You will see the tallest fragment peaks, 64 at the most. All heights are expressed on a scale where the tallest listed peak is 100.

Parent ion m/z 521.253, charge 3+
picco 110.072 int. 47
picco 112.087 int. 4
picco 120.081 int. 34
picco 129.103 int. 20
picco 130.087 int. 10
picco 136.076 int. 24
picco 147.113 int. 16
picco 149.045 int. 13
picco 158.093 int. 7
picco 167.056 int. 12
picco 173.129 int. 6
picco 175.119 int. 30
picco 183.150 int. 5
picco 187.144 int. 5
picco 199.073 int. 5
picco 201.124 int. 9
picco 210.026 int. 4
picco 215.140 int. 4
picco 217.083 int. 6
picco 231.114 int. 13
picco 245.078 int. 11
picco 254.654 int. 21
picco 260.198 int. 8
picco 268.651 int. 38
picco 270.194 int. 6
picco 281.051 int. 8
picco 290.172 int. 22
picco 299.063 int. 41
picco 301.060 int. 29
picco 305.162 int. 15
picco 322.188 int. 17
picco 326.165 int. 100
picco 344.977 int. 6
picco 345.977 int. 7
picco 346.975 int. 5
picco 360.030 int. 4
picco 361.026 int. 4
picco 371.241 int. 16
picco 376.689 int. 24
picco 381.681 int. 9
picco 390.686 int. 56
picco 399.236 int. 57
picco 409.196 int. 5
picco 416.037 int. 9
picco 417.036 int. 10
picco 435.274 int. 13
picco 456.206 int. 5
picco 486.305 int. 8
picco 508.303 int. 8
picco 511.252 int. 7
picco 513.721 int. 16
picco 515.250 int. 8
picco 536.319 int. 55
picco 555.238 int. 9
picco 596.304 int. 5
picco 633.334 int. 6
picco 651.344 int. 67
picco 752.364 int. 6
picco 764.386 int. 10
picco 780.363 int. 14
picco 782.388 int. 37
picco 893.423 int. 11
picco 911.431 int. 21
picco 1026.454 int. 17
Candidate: RLEHDEMDTIFR [99%]
Chemical formula: C66H104N20O22S | Calculated mass: 1560.7355 Da | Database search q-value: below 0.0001 | Order not shown by the fragments: R1-L2
Labelled peaks:
picco 110.072 int. 47 immonium H
picco 112.087 int. 4 immonium R-NH3
picco 120.081 int. 34 immonium F
picco 129.103 int. 20 none
picco 130.087 int. 10 none
picco 136.076 int. 24 none
picco 147.113 int. 16 none
picco 149.045 int. 13 none
picco 158.093 int. 7 y1-NH3
picco 167.056 int. 12 none
picco 173.129 int. 6 none
picco 175.119 int. 30 y1
picco 183.150 int. 5 none
picco 187.144 int. 5 int(TI-CO)
picco 199.073 int. 5 int(DT-H2O)
picco 201.124 int. 9 none
picco 210.026 int. 4 none
picco 215.140 int. 4 int(TI)
picco 217.083 int. 6 int(DT)
picco 231.114 int. 13 none
picco 245.078 int. 11 int(DE)
picco 254.654 int. 21 none
picco 260.198 int. 8 none
picco 268.651 int. 38 b4++
picco 270.194 int. 6 b2
picco 281.051 int. 8 none
picco 290.172 int. 22 none
picco 299.063 int. 41 none
picco 301.060 int. 29 none
picco 305.162 int. 15 y2-NH3
picco 322.188 int. 17 y2
picco 326.165 int. 100 b5++
picco 344.977 int. 6 none
picco 345.977 int. 7 none
picco 346.975 int. 5 none
picco 360.030 int. 4 none
picco 361.026 int. 4 none
picco 371.241 int. 16 a3
picco 376.689 int. 24 none
picco 381.681 int. 9 b6-H2O++
picco 390.686 int. 56 b6++
picco 399.236 int. 57 b3
picco 409.196 int. 5 none
picco 416.037 int. 9 none
picco 417.036 int. 10 none
picco 435.274 int. 13 y3
picco 456.206 int. 5 b7++
picco 486.305 int. 8 none
picco 508.303 int. 8 none
picco 511.252 int. 7 none
picco 513.721 int. 16 b8++
picco 515.250 int. 8 prec-H2O+++
picco 536.319 int. 55 y4
picco 555.238 int. 9 b9-H2O++
picco 596.304 int. 5 none
picco 633.334 int. 6 y5-H2O
picco 651.344 int. 67 y5
picco 752.364 int. 6 none
picco 764.386 int. 10 none
picco 780.363 int. 14 b6
picco 782.388 int. 37 y6
picco 893.423 int. 11 y7-H2O
picco 911.431 int. 21 y7
picco 1026.454 int. 17 y8

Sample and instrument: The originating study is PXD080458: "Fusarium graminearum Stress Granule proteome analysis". The material is from Fusarium graminearum. Sample conditions: extract: stress granule-enriched fraction. Digestion protease: trypsin. The mass spectrometer used for acquisition was Q Exactive.